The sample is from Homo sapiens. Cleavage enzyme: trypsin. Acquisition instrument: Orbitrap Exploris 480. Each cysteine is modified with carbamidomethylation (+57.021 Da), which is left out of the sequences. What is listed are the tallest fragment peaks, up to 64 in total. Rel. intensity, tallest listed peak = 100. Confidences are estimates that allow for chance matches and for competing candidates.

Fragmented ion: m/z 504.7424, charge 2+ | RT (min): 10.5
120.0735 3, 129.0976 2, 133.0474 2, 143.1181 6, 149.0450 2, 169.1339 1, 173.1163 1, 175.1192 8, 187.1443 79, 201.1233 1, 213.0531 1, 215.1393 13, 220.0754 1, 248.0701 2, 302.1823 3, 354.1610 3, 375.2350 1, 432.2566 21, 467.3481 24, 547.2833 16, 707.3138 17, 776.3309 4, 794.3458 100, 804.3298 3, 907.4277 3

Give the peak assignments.
175.1192 is y1+ +R; 375.2350 is y3+ +SL; 432.2566 is y4+ +G; 547.2833 is y5+ +D; 707.3138 is y6+ +C; 354.1610 is y6++; 794.3458 is y7+ +S; 907.4277 is y8+ +L; 215.1393 is b2+ +TL; 776.3309 is y7-H2O+; 187.1443 is a2+; 201.1233 is int. LS; 220.0754 is int. SC-CO; 248.0701 is int. SC

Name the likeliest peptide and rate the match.
TLSCDGSLR - very high

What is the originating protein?
Apolipoprotein B-100 (APOB, P04114), residues 1419 to 1427.

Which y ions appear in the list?
y1, y3, y4, y5, y6, y7 and y8.

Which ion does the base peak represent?
m/z 794.3458 represents y7+, namely the last 7 residues (SCDGSLR), charge 1+.